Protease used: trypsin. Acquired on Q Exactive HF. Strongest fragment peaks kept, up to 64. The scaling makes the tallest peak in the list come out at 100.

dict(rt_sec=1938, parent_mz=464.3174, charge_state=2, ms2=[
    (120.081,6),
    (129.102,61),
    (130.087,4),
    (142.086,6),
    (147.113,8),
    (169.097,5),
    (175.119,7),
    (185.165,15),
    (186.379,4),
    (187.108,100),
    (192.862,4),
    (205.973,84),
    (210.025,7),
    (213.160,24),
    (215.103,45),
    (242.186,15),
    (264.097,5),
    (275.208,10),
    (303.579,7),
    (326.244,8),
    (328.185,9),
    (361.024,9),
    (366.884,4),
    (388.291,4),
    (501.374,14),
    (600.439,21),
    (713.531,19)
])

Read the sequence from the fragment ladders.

The uncharged mass of the precursor at m/z 464.3174 (2+) is 926.620 Da.

y fragments, read from the C-terminus, starting with one water and one proton (19.018):
y1 147.113: +128.095 = K
y2 275.208: +128.095 = K
y3 388.291: +113.083 = L/I
y4 501.374: +113.083 = L/I
y5 600.439: +99.065 = V
y6 713.531: +113.092 = L/I
Final y -> MH+: 214.10 = a gap (could be D + V, in either order)

The b ions, taken from the N-terminus, build up from a proton (1.007):
b2 215.103: +214.096 = a gap (could be D + V, in either order)
b3 328.185: +113.082 = L/I

Combined: (214.096 Da)LVLLKK. These steps give only the mass of each gap. Each L may be isoleucine.

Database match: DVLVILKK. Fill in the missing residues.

214.096: DV, 214.095 by calculation
Calculated mass 926.616 Da; observed 926.620 Da.

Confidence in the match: 0.99
Labelled peaks:
mz,ion
187.108,a2
129.102,y1-H2O
215.103,b2
213.160,int. VL
600.439,y5
713.531,y6
242.186,int. LK
185.165,int. VL-CO
501.374,y4
275.208,y2
328.185,b3
326.244,int. LVI
147.113,y1
130.087,y1-NH3
388.291,y3